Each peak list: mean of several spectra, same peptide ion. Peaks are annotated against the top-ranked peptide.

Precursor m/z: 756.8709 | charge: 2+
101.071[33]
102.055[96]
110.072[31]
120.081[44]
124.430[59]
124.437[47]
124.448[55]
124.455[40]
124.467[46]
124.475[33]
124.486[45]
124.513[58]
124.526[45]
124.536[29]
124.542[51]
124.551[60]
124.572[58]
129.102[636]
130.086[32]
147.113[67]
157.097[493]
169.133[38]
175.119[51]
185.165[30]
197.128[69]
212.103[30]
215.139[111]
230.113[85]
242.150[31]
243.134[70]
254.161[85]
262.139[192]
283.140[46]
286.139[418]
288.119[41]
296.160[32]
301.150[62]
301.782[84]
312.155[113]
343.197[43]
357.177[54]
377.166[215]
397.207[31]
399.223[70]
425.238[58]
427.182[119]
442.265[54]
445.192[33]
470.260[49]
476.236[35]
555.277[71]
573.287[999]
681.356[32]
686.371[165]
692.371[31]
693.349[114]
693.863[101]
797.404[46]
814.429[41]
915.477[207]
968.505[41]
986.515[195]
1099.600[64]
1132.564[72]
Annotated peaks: 147.113 y1 +K, 262.139 y2 +D, 157.097 b2 +GV, 286.139 b3 +E, 399.223 b4 +L, 470.260 b5 +A, 130.086 y1-NH3, 681.356 b7-H3PO4, 129.102 a2, 442.265 a5, 101.071 Q immonium, 102.055 E immonium
Peptide matches:
* GVELAT(+79.97)QIPVYDK, favoured, 65%
* GVELATQIPVY(+79.97)DK, outside chance, 30%
These differ only in where the modification sits.

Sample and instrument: The sample material stems from Escherichia coli. Fragmentation type: HCD.